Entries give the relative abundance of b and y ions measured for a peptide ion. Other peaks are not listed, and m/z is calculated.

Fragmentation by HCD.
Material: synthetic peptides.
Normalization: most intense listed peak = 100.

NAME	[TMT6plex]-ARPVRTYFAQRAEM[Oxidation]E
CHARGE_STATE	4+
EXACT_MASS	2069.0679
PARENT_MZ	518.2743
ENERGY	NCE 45
148.060[82] <y1>
229.158[100] <b2++>
270.515[22] <b5+++>
295.096[6] <y2>
301.207[31] <b1>
304.198[10] <b6+++>
327.218[8] <b4++>
358.552[14] <b7+++>
405.269[6] <b5++>
407.575[22] <b8+++>
431.254[41] <b9+++>
455.793[4] <b6++>
457.308[8] <b2>
473.940[69] <b10+++>
525.974[20] <b11+++>
537.325[10] <b7++>
549.653[10] <b12+++>
592.667[33] <b13+++>
610.859[10] <b8++>
646.377[35] <b9++>
710.407[37] <b10++>

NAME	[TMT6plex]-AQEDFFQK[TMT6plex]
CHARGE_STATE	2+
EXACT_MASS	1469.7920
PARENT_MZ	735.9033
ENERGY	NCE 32
301.207[46] <b1>
376.276[46] <y1>
429.266[27] <b2>
504.334[30] <y2>
558.308[24] <b3>
651.403[24] <y3>
673.335[100] <b4>
798.471[62] <y4>
820.404[25] <b5>
913.498[25] <y5>
967.472[25] <b6>
1042.541[16] <y6>
1095.531[19] <b7>
1170.599[21] <y7>

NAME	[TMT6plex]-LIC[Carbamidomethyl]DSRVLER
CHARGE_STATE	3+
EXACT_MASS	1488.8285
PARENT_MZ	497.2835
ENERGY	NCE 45
175.119[100] <y1>
304.162[15] <y2>
336.711[3] <y5++>
343.254[78] <b1>
380.227[71] <y6++>
417.246[36] <y3>
437.741[2] <y7++>
456.338[35] <b2>
487.768[14] <b6++>
516.314[48] <y4>
517.756[2] <y8++>
537.302[2] <b7++>
574.298[2] <y9++>
616.369[10] <b3>
658.366[1] <b9++>
731.396[29] <b4>
759.447[1] <y6>
818.428[5] <b5>

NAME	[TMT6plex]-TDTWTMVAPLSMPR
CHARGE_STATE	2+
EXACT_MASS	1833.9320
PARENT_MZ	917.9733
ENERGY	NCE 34
175.119[7] <y1>
272.172[24] <y2>
331.218[22] <b1>
403.212[7] <y3>
446.245[100] <b2>
490.244[7] <y4>
547.292[31] <b3>
700.381[31] <y6>
733.372[20] <b4>
771.418[31] <y7>
834.419[26] <b5>
870.487[19] <y8>
965.460[33] <b6>
1001.527[21] <y9>
1064.528[33] <b7>
1102.575[29] <y10>
1135.566[46] <b8>
1288.654[16] <y11>
1345.702[5] <b10>
1389.702[36] <y12>
1432.734[2] <b11>
1504.729[12] <y13>
1563.775[2] <b12>
1660.828[2] <b13>

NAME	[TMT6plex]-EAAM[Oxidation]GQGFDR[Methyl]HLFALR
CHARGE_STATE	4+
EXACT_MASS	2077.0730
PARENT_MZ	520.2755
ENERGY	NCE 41
175.119[37] <y1>
288.203[3] <y2>
359.213[20] <b1>
378.729[5] <y6++>
430.250[62] <b2>
463.788[18] <y7++>
501.287[100] <b3>
506.309[21] <y4>
521.301[8] <y8++>
594.835[4] <y9++>
619.393[13] <y5>
623.346[31] <y10++>
648.322[7] <b4>
687.375[4] <y11++>
705.344[4] <b5>
715.886[9] <y12++>
756.452[11] <y6>

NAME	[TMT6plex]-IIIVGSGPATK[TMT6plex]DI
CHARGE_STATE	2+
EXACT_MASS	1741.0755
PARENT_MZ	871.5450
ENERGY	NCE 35
343.254[93] <b1>
456.338[100] <b2>
569.422[76] <b3>
604.387[16] <y3>
668.491[35] <b4>
705.434[11] <y4>
725.512[10] <b5>
805.998[16] <b12++>
812.544[8] <b6>
869.566[10] <b7>
873.524[18] <y6>
930.546[22] <y7>
1017.578[12] <y8>
1074.599[40] <y9>
1173.668[30] <y10>
1286.752[20] <y11>
1399.836[15] <y12>

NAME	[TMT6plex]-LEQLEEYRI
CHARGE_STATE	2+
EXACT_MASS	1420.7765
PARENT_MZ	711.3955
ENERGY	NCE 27
132.102[2] <y1>
288.203[3] <y2>
343.254[21] <b1>
451.266[100] <y3>
472.297[20] <b2>
580.309[24] <y4>
600.355[9] <b3>
645.848[51] <b8++>
709.352[5] <y5>
713.440[11] <b4>
822.436[5] <y6>
842.482[28] <b5>
950.494[12] <y7>
971.525[63] <b6>
1079.537[12] <y8>
1134.588[6] <b7>

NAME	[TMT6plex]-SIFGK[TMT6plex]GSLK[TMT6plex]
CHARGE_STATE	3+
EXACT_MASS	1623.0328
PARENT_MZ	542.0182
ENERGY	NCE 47
317.202[100] <b1>
376.276[57] <y1>
430.286[49] <b2>
489.360[17] <y2>
495.839[3] <y5++>
496.321[3] <b5++>
524.350[13] <y6++>
568.347[10] <b7++>
576.392[16] <y3>
577.355[23] <b3>
597.884[15] <y7++>
624.889[3] <b8++>
633.413[41] <y4>
654.426[6] <y8++>
1047.693[5] <y6>
1048.656[3] <b6>

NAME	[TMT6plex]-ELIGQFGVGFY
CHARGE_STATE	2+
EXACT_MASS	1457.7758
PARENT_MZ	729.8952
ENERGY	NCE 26
182.081[26] <y1>
329.150[27] <y2>
359.213[3] <b1>
386.171[13] <y3>
472.297[10] <b2>
485.239[5] <y4>
542.261[4] <y5>
585.381[31] <b3>
642.402[9] <b4>
689.329[7] <y6>
770.461[90] <b5>
917.529[48] <b6>
974.551[100] <b7>
1073.619[81] <b8>
1130.641[89] <b9>
1277.709[3] <b10>

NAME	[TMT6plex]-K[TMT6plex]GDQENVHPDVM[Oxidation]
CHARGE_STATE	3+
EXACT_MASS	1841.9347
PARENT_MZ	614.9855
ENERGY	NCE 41
166.053[13] <y1>
265.122[11] <y2>
294.218[1] <b1++>
380.149[2] <y3>
380.242[26] <b3++>
444.271[6] <b4++>
477.201[10] <y4>
508.792[20] <b5++>
565.814[100] <b6++>
587.428[1] <b1>
615.348[39] <b7++>
683.878[6] <b8++>
759.477[3] <b3>
1130.621[6] <b6>
1229.689[3] <b7>

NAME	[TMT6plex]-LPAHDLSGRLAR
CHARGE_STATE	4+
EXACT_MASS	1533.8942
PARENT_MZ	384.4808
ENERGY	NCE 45
175.119[29] <y1>
246.156[9] <y2>
286.685[2] <y5++>
324.705[2] <b4++>
330.201[4] <y6++>
343.254[100] <b1>
359.240[10] <y3>
382.219[5] <b5++>
386.743[11] <y7++>
440.307[20] <b2>
444.257[5] <y8++>
511.344[24] <b3>
659.395[2] <y6>

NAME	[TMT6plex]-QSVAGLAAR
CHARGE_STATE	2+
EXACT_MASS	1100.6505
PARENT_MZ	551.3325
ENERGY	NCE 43
175.119[100] <y1>
246.156[10] <y2>
317.193[8] <y3>
358.229[37] <b1>
430.277[4] <y4>
445.261[33] <b2>
487.299[11] <y5>
544.329[30] <b3>
558.336[16] <y6>
615.366[24] <b4>
657.404[10] <y7>
672.388[93] <b5>
744.436[31] <y8>
785.472[33] <b6>
856.509[16] <b7>

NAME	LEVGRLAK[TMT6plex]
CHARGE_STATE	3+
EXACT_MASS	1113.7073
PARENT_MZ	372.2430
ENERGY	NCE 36
243.134[14] <b2>
358.753[3] <y4++>
376.276[35] <y1>
387.263[25] <y5++>
436.798[100] <y6++>
447.313[46] <y2>
501.319[62] <y7++>
555.325[2] <b5>
560.397[37] <y3>